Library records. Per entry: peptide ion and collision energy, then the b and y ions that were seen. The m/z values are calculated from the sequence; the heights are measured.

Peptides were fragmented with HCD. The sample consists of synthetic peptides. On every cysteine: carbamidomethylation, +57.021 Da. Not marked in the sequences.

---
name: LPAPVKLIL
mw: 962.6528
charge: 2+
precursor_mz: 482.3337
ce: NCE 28
MZ: [132.102,211.144,245.186,282.181,303.702,341.747,360.244,377.265,416.786,425.792,486.365,606.397,682.486,719.481,753.523,832.565,850.576]
intensity: [150,320,90,200,30,250,170,70,70,999,50,90,719,220,360,130,130]
ann: ["y1+","b2+","y2+","b3+","b6++","y6++","b7++","y7++","b8++","y8++","y4+","b6+","y6+","b7+","y7+","b8+","y8+"]

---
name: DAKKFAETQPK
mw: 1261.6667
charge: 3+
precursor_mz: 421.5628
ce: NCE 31
MZ: [147.113,187.071,222.134,237.140,244.166,295.668,315.166,331.187,337.179,372.224,395.708,410.714,443.261,446.232,473.272,474.761,510.261,538.809,558.788,574.327,590.330,602.314,661.367,673.352,790.409,820.420,891.457,948.515,1019.516]
intensity: [307,176,11,22,999,55,33,66,44,55,33,22,77,66,461,263,77,560,22,165,66,439,55,285,44,230,44,77,22]
ann: ["y1+","b2+","b4++","y4++","y2+","b5++","b3+","b6++","y6++","y3+","b7++","y7++","b4+","b8++","y4+","y8++","b9++","y9++","b10++","y10++","b5+","y5+","b6+","y6+","b7+","y7+","b8+","y8+","b9+"]

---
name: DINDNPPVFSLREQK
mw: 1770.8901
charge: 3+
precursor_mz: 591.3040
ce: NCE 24
MZ: [229.118,275.171,343.161,454.253,458.188,552.314,572.231,600.840,657.862,715.375,760.431,772.397,907.500,1103.621,1200.674]
intensity: [220,20,60,10,50,70,30,889,300,250,10,999,20,30,20]
ann: ["b2+","y2+","b3+","y7++","b4+","y9++","b5+","y10++","y11++","y12++","y6+","y13++","y7+","y9+","y10+"]

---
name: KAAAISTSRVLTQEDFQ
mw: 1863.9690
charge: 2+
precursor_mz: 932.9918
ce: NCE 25
MZ: [147.076,271.176,294.145,342.214,409.172,455.298,538.214,542.330,664.388,666.273,728.910,767.321,786.423,859.957,868.944,880.405,886.510,979.473,985.579,1098.663,1199.711,1222.606,1327.769,1410.686]
intensity: [190,40,110,80,50,190,70,40,60,100,230,190,789,999,260,60,50,50,110,250,120,40,70,110]
ann: ["y1+","b3+","y2+","b4+","y3+","b5+","y4+","b6+","b13++","y5+","b14++","y6+","b15++","b16++","y16++","y7+","b9+","y8+","b10+","b11+","b12+","y10+","b13+","y12+"]

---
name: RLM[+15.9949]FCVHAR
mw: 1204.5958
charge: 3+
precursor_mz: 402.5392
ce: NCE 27
MZ: [175.119,192.111,209.118,241.645,246.156,270.192,282.652,321.661,362.667,383.215,395.195,417.228,468.713,480.731,482.283,516.249,525.255,564.296,642.314,724.327,789.382,823.395]
intensity: [180,310,110,70,330,80,20,40,20,999,30,320,10,10,430,10,30,240,150,150,50,60]
ann: ["y1+","y3++","b3++","y4++","y2+","b2+","b4++","y5++","b5++","y3+","y6++","b3+","y7++","b7++","y4+","b8++","y8++","b4+","y5+","b5+","y6+","b6+"]

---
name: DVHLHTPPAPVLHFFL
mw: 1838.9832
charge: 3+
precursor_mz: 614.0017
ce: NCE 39
MZ: [132.102,215.103,279.170,301.656,352.162,400.706,426.239,436.755,465.246,484.751,533.277,563.298,569.326,582.812,602.305,676.382,703.352,775.450,800.405,872.503,943.540,968.495,1040.593,1137.646,1164.616]
intensity: [160,50,200,160,999,120,60,70,460,130,80,230,60,70,250,100,240,20,20,160,40,90,40,40,20]
ann: ["y1+","b2+","y2+","b5++","b3+","b7++","y3+","y7++","b4+","b9++","b10++","y4+","y10++","b11++","b5+","y5+","b6+","y6+","b7+","y7+","y8+","b9+","y9+","y10+","b11+"]